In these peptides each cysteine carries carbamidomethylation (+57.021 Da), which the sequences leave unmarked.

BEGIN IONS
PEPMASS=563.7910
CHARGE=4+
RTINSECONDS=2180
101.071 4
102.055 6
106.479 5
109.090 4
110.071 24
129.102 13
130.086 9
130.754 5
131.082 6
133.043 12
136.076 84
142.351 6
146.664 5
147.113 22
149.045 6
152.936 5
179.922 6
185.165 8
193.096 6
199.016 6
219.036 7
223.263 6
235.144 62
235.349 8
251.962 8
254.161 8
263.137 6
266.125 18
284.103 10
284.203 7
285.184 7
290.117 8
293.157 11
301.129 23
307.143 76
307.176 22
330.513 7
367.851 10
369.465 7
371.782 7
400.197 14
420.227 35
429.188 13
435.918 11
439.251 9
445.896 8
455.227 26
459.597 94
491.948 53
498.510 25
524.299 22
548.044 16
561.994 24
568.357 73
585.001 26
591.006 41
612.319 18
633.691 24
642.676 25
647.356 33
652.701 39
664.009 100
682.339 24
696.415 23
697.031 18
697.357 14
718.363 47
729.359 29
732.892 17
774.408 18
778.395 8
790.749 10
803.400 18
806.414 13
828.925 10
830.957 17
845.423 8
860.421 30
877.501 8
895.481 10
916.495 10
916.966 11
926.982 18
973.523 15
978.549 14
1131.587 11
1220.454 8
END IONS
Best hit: VYHQLM[Oxidation]GHRPQLENLLCK [0.99]
Mods: oxidation on M6
Molecular formula: C98H158N30O27S2
Monoisotopic mass: 2251.1354 Da
Mass error: -0.2 ppm
Explained intensity: 47%
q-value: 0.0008
From protein: E3 ubiquitin-protein ligase UBR4 (UBR4, Q5T4S7)
Residues: 3749-3766
Neutral mass: 2251.135 Da
Order taken from the database: Q4-L5, G7-Q11, L12-E13
Peak assignments: imm(Q) = 101.07; imm(E) = 102.06; imm(H) = 110.07; y1-H2O = 129.10; y1-NH3 = 130.09; imm(C(cam)) = 133.04; imm(Y) = 136.08; y1 = 147.11; a2 = 235.14; internal-RP = 254.16; b2 = 263.14; internal-HQ = 266.13; y2-NH3 = 290.12; internal-YH = 301.13; y2 = 307.14; b3 = 400.20; y3 = 420.23; internal-YHQ = 429.19; b11+++ = 455.23; y5 = 647.36; y16+++ = 664.01; b11++ = 682.34; y17+++ = 718.36; y12++ = 732.89; y13-CH4SO++ = 774.41; b13++ = 803.40; y13++ = 806.41; b14++ = 860.42; b15++ = 916.97; y15++ = 926.98

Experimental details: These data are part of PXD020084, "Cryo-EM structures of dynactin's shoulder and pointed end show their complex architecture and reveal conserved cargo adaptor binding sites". Taxon: Homo sapiens. Structural study of the dynactin complex combining cryo-EM with crosslinking mass spectrometry to build models of the shoulder and pointed end. Purified dynactin was crosslinked with BS3, digested, and crosslinked peptides were enriched by strong cation exchange and size exclusion chromatography fractionation before LC-MS/MS; crosslinks support subunit assignment. The sample: run type: fraction series; material: purified dynactin complex from brain; treatment: BS3 crosslinking; dose: 1.5 mM BS3; time: 2 hours crosslinking at 4 °C; extract: strong cation exchange crosslink enrichment; fraction: SCX fractions 24-27. The proteins had been digested by trypsin. The mass spectrometer was Orbitrap Fusion Lumos.